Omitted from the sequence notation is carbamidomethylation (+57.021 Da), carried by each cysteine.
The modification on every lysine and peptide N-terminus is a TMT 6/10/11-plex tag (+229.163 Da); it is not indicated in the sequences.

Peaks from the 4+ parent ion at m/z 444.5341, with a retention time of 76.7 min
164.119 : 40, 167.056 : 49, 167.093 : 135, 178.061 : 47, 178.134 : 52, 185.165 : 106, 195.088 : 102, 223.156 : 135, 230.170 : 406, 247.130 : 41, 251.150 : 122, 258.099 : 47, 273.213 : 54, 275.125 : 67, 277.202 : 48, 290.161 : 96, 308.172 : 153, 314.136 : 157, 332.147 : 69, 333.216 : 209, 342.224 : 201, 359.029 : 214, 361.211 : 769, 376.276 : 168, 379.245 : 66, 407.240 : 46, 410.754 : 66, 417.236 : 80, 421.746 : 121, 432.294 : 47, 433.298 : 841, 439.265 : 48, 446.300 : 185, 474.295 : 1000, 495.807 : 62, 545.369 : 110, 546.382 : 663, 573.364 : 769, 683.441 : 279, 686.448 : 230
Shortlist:
* MIVIVLGHHLGK	0.99
Modifications: only the fixed ones; Elemental formula: C77[13C]8H145N19[15N]2O17S; Theoretical neutral mass: 1774.1057 Da; Matched intensity: 85%; Cleavages seen: 11 of 11; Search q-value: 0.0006; Termini: one end was not made by the enzyme; Order not shown by the fragments: none
Ions assigned: int GH-28 167.093; int GH 195.088; int HL-28 223.156; tag ion 230.170; int HH-28 247.130; int HL 251.150; int HH 275.125; int LGH 308.172; int GHH 332.147; a1 333.216; y4^2+ 342.224; b1 361.211; y1 376.276; int VLGH 407.240; y5^2+ 410.754; y2 433.298; y6^2+ 439.265; a2 446.300; b2 474.295; y7^2+ 495.807; a3 545.369; y3 546.382; b3 573.364; y4 683.441; b4 686.448

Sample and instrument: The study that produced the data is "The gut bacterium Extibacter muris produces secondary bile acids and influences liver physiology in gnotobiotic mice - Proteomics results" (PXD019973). The analysed material came from Mus musculus. Sample details: material: liver. Proteins were subjected to digestion with trypsin. Spectra were acquired on Q Exactive HF.